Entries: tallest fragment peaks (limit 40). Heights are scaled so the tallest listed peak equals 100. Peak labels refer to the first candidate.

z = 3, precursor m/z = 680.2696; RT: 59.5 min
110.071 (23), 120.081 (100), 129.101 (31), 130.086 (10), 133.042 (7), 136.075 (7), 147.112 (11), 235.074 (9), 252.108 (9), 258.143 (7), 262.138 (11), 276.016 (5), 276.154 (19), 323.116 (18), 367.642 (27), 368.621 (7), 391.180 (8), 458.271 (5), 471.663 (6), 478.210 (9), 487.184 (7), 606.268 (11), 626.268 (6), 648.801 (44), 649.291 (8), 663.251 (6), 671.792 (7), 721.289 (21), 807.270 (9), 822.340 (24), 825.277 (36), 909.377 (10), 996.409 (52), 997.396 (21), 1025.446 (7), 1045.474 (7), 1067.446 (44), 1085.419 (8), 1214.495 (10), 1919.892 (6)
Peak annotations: 147.112: y1; 262.138: y2; 391.180: y3; 478.210: y4; 606.268: y5; 721.289: y6; 822.340: y7; 909.377: y8; 996.409: y9; 1067.446: y10; 1214.495: y11; 825.277: b8; 129.101: y1-H2O; 130.086: y1-NH3; 807.270: b8-H2O; 133.042: a1; 120.081: imm(F)
Candidates:
1. C(cam)SSTGTC(cam)AFASSTDQSEDK	firm, 99%
Elemental formula: C78H123N23O37S2
Calculated monoisotopic mass: 2037.7892 Da
Precursor mass error: -1.1 ppm
Source protein: BTB/POZ domain-containing protein KCTD12 (KCTD12, Q96CX2)
Protein's organism: Homo sapiens
Neutral mass: 2037.787 Da
Residues whose order the peaks leave open: C1-A8

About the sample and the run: The origin of the sample is Homo sapiens. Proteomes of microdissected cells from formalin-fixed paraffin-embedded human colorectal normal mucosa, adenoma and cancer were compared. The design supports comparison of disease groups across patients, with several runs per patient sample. Recorded for this sample: material: colorectal tissue, microdissected cells (FFPE); clinical group: normal mucosa. The spectra were recorded with HCD fragmentation.